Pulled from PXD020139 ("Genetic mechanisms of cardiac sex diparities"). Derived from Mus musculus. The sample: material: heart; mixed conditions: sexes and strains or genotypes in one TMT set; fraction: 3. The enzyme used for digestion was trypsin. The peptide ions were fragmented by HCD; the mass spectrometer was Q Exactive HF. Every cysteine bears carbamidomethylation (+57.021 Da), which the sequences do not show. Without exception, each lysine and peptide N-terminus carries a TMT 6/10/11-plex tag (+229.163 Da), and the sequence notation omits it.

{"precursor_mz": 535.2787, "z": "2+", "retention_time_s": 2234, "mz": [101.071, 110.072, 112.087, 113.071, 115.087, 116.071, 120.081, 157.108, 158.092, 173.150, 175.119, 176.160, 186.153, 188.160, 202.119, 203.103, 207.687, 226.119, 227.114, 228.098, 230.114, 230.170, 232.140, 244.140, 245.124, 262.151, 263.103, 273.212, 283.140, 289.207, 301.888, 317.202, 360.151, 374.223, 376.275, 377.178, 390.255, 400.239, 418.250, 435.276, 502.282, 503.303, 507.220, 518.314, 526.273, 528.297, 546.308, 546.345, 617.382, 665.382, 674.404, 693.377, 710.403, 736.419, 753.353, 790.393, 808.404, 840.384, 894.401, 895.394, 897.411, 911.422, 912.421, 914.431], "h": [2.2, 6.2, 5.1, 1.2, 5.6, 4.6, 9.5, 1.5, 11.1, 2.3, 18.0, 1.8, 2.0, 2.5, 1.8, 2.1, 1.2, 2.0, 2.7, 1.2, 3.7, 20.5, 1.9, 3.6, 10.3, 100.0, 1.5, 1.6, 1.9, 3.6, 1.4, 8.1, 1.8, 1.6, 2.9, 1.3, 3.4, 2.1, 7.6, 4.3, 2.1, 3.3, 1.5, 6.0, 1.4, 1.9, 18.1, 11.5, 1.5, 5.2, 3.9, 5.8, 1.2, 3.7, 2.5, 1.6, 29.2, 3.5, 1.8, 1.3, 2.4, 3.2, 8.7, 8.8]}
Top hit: STQFDSR
Conf.: very strong, 99%
Modified residues: only the fixed ones; Elemental formula: C42[13C]4H73N12[15N]O16; Calculated mass: 1068.5403 Da; Matched intensity: 73%; Backbone bonds with an ion: 6 of 6; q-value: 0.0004; Source protein: Titin (Ttn, A2ASS6); Protein's organism: Mus musculus
Marked peaks:
ion	m/z
y(2)	262.151
b(5)	808.404
intact tag	230.170
b(3)	546.308
y(1)	175.119
y(1)-17	158.092
y(2)-17	245.124
imm. F	120.081
b(1)	317.202
b(2)	418.250
a(3)	518.314
b(4)	693.377
a(4)	665.382
imm. R-17	112.087
int TQ	230.114
y(2)-18	244.140
a(1)	289.207
a(2)	390.255
y(6)	753.353
imm. Q	101.071
b(2)-18	400.239
b(3)-18	528.297
y(3)-17	360.151
int TQ-28	202.119
b(5)-18	790.393
y(4)-17	507.220
int FD	263.103
y(1)-18	157.108
parent-18(2+)	526.273
y(3)	377.178